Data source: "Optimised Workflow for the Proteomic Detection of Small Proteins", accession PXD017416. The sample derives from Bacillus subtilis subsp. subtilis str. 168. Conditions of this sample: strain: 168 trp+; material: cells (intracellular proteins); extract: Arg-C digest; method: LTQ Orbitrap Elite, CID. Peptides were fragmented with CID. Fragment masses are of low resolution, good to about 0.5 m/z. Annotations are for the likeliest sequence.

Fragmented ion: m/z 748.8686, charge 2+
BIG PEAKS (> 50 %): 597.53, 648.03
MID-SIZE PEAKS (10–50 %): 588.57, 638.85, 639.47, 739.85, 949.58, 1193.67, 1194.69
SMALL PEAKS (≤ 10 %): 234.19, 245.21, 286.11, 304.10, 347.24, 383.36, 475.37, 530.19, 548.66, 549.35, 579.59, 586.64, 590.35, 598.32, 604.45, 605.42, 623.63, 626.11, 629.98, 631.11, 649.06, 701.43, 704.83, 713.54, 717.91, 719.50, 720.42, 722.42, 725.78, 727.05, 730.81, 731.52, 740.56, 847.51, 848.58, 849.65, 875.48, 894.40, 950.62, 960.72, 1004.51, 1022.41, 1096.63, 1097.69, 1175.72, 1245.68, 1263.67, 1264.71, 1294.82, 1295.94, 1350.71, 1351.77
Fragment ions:
- 234.19: y2
- 304.10: b3
- 347.24: y3
- 475.37: y4
- 588.57: y10-H2O++
- 597.53: y10++
- 604.45: y5
- 605.42: y5 iso1
- 638.85: y11-H2O++
- 648.03: y11++
- 713.54: y12++
- 719.50: y6
- 720.42: y6 iso1
- 739.85: precursor-H2O++
- 848.58: y7
- 849.65: y7 iso1
- 949.58: y8
- 950.62: y8 iso1
- 1096.63: y9
- 1097.69: y9 iso1
- 1193.67: y10
- 1194.69: y10 iso1
- 1263.67: b11
- 1264.71: b11 iso1
- 1294.82: y11
- 1295.94: y11 iso1
- 1350.71: b12
- 1351.77: b12 iso1
Proposed sequence: AMTPFTEDEKISK
How sure: 0.99
Modified residues: none
Theoretical neutral mass: 1495.7228 Da
Intensity explained: 80%
Taxon: Bacillus subtilis
Measured neutral mass: 1495.723 Da